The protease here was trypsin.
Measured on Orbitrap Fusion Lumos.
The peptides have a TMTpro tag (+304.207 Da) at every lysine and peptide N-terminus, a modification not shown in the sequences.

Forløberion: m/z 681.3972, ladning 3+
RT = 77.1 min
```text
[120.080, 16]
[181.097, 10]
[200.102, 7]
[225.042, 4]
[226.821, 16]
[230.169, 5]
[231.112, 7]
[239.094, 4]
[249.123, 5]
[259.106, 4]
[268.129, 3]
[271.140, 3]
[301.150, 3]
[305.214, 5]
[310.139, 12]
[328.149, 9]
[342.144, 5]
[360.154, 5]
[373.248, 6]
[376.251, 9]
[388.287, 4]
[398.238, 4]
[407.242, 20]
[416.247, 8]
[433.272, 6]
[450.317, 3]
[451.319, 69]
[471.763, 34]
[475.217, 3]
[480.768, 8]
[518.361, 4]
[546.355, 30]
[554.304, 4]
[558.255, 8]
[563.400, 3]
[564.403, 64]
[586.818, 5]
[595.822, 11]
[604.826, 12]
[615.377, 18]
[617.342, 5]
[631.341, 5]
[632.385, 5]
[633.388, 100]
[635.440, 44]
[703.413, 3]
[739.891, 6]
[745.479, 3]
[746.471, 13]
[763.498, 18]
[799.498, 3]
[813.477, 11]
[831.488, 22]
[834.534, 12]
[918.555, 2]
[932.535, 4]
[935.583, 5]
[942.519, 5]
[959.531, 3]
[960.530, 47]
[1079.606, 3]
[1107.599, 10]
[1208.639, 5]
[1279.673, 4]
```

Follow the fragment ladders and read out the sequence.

The precursor at m/z 681.3972 with charge 3+ has a neutral mass of 2041.170 Da.

y series, reading in from the C-terminus, initial value water plus a proton (19.018):
y1 451.319: +432.301 = K(+304.21)
y2 564.403: +113.084 = L/I
y3 635.440: +71.037 = A
y4 763.498: +128.058 = Q
y5 834.534: +71.036 = A
y6 935.583: +101.049 = T
From: last y ion; to: whole peptide (MH+); difference: 1106.59 = unidentified residues

b ladder from the N-terminus, baseline proton = 1.007:
b1 376.251: +375.244 = A with the terminal +304.21
b2 433.272: +57.021 = G
b3 546.355: +113.083 = L/I
b4 633.388: +87.033 = S
b6 831.488: +198.100 = a gap that may be P + T (this step gives no order)
b7 960.530: +129.042 = E
b8 1107.599: +147.069 = F
b9 1208.639: +101.040 = T
b10 1279.673: +71.034 = A

Sequence with mass gaps: AGLS[gap 198.100]EFTAQALK. Leu and Ile weigh the same, so both are written L.

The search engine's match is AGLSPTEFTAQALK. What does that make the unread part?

- PT: calculated 198.100, observed 198.100
Total: 2041.170 Da calculated, 2041.170 Da from the precursor.

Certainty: very high, 99%
Labelled peaks: 120.080 F immonium, 200.102 internal AQ, 231.112 internal FT-H2O, 249.123 internal FT, 271.140 internal AQA, 301.150 internal TAQ, 305.214 cleaved tag, 310.139 internal PTE-H2O, 328.149 internal PTE, 376.251 b1, 433.272 b2, 451.319 y1, 475.217 internal PTEF, 518.361 a3, 546.355 b3, 564.403 y2, 615.377 b4-H2O, 633.388 b4, 635.440 y3, 746.471 y4-NH3, 763.498 y4, 813.477 b6-H2O, 831.488 b6, 834.534 y5, 918.555 y6-NH3, 932.535 a7, 935.583 y6, 942.519 b7-H2O, 960.530 b7, 1079.606 a8, 1107.599 b8, 1208.639 b9, 1279.673 b10